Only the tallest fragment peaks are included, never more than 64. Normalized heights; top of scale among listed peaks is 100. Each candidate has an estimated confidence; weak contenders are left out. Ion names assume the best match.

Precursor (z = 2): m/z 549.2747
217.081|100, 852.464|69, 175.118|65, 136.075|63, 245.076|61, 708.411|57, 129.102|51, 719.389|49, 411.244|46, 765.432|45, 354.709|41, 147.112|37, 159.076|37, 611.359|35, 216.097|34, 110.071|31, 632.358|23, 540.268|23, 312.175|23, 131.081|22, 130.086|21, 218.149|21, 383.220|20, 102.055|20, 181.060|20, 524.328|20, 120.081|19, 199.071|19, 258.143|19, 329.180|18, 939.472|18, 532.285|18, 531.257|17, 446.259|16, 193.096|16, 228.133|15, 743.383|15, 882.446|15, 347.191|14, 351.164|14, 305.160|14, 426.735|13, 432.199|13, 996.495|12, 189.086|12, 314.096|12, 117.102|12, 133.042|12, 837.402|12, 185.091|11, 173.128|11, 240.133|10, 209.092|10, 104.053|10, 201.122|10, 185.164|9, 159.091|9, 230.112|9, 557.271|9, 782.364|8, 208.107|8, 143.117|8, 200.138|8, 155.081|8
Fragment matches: 147.112 (y1 +K) | 218.149 (y2 +A) | 347.191 (y3 +E) | 446.259 (y4 +V) | 632.358 (y6 +SV) | 719.389 (y7 +S) | 882.446 (y8 +Y) | 939.472 (y9 +G) | 996.495 (y10 +G) | 159.076 (b2 +TG) | 216.097 (b3 +G) | 129.102 (y1-H2O) | 130.086 (y1-NH3) | 200.138 (y2-H2O) | 201.122 (y2-NH3) | 329.180 (y3-H2O) | 131.081 (a2) | 540.268 (precursor-H2O²⁺) | 102.055 (imm(E)) | 136.075 (imm(Y))
Candidate sequences:
1. TGGYSSVVEAK [0.99]
Mass error: -4.7 ppm | Explained intensity: 34% | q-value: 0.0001 | Neutral mass: 1096.535 Da | Specificity: one end was not made by the enzyme | Order taken from the database: S6-V7

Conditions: The biological source of the sample is Actinia fragacea. The sample: extract: SDT buffer protein extract, trypsin digest. Digestion: trypsin. For these measurements the instrument was Q Exactive HF and fragmentation was done by HCD.